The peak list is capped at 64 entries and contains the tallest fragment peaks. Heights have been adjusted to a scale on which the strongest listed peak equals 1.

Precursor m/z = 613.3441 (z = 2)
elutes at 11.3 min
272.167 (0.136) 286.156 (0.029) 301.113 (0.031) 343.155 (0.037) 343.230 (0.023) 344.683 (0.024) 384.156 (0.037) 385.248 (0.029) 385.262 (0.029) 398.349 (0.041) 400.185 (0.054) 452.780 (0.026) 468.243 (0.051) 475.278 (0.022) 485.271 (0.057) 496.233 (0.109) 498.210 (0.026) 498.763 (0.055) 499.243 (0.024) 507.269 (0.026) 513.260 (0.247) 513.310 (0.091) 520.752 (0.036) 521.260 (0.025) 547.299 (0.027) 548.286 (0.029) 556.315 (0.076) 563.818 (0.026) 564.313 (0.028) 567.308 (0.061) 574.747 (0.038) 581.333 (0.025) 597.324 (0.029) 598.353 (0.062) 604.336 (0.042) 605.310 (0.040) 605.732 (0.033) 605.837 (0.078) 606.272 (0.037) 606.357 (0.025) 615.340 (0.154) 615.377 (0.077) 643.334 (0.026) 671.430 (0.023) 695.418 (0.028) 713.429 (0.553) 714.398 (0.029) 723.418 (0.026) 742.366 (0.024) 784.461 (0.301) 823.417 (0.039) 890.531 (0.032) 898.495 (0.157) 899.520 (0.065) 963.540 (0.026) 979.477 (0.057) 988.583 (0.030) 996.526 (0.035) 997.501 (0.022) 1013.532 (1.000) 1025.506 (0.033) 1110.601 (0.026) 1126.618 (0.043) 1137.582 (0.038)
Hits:
* VLDNAVTQIRP 99%
PTMs: none; Molecular formula: C53H92N16O17; Monoisotopic mass: 1224.6826 Da; Cleavages seen: 9 of 10; Termini: one end was not made by the enzyme; Order not fixed by the main ion series: V6-T7
Peaks accounted for:
1013.532	y9
713.429	y6
784.461	y7
513.260	b5
898.495	y8
272.167	y2
496.233	b5-NH3
513.310	y4
485.271	a5
498.763	y9-NH3++
1126.618	y10
604.336	precursor-H2O++
823.417	b8-H2O
996.526	y9-NH3
301.113	int(DNA)
385.262	y3
597.324	y5-NH3
695.418	y6-H2O
547.299	b10-NH3++
1110.601	b10
507.269	y9++
563.818	y10++

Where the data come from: Proteins were digested with trypsin. Run on timsTOF Pro, fragmented with CID.